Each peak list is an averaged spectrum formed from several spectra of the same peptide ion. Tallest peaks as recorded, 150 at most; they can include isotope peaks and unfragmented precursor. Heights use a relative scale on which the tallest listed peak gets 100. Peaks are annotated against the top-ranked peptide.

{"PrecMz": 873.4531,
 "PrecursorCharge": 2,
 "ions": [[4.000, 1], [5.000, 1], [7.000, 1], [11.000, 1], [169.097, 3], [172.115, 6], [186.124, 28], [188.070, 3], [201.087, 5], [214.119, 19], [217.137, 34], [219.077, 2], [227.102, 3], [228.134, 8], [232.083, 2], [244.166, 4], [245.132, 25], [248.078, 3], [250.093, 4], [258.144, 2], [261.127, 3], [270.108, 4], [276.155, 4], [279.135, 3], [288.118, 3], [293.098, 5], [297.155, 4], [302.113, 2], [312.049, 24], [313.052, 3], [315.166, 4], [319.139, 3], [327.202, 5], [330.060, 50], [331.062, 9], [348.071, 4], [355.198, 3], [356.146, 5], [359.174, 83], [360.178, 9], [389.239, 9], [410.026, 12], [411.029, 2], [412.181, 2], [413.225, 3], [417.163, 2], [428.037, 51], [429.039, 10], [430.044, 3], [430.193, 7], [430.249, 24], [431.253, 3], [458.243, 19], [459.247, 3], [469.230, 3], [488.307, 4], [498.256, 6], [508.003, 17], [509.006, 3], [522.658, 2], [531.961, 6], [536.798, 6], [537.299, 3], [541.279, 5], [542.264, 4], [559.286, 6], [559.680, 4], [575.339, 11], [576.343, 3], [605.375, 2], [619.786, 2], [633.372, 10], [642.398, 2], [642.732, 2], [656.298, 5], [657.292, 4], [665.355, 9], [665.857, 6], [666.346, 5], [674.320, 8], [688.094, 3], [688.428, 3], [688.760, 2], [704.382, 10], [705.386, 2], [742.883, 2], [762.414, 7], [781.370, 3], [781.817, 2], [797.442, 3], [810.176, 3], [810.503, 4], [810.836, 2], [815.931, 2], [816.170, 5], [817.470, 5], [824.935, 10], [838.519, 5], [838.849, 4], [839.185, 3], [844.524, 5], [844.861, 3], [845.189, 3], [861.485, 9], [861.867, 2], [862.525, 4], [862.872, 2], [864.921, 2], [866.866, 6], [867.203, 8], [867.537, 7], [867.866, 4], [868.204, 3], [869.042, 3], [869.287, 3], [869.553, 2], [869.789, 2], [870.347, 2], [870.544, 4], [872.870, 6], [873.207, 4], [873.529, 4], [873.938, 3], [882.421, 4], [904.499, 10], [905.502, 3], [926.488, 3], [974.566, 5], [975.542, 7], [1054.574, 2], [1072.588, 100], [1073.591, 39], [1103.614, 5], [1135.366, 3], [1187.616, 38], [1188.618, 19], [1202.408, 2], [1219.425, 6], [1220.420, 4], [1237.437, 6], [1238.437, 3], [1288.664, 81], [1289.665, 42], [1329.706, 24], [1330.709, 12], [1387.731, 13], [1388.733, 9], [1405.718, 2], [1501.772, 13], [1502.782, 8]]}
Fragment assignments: 276.155 (y2 +EK), 389.239 (y3 +L), 488.307 (y4 +V), 575.339 (y5 +S), 704.382 (y6 +E), 817.470 (y7 +I), 904.499 (y8 +S), 975.542 (y9 +A), 1072.588 (y10 +P), 536.798 (y10^2), 1187.616 (y11 +D), 1288.664 (y12 +T), 1387.731 (y13 +V), 1501.772 (y14 +N), 245.132 (b2 +ML), 359.174 (b3 +N), 458.243 (b4 +V), 559.286 (b5 +T), 674.320 (b6 +D), 258.144 (y2-H2O), 1054.574 (y10-H2O), 742.883 (y14-NH3^2), 541.279 (b5-H2O), 542.264 (b5-NH3), 657.292 (b6-NH3), 217.137 (a2), 430.249 (a4), 169.097 (int(PA)), 186.124 (int(NV-CO)), 214.119 (int(NV)), 228.134 (int(LN)), 297.155 (int(NVT-H2O)), 315.166 (int(NVT)), 327.202 (int(LNV)), 430.193 (int(NVTD)), 498.256 (int(PASIE)), 360.178 (b3 13C), 431.253 (a4 13C), 459.247 (b4 13C), 537.299 (y10^2 13C), 576.343 (y5 13C), 705.386 (y6 13C), 905.502 (y8 13C), 1073.591 (y10 13C), 1188.618 (y11 13C), 1289.665 (y12 13C), 1388.733 (y13 13C), 1502.782 (y14 13C)
Plausible peptides:
1) MLNVTDPASIESVLEK (very high)
Modified residues: none | Formula: C75H128N18O27S | Source protein: 3-oxoacyl-[acyl-carrier-protein] reductase FabG (fabG, P0AEK2) | Position in protein: 57-72 | Residues the ladder does not order: M1-L2, E15-K16

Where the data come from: The sample was obtained from Escherichia coli. Note that fragmentation was by HCD.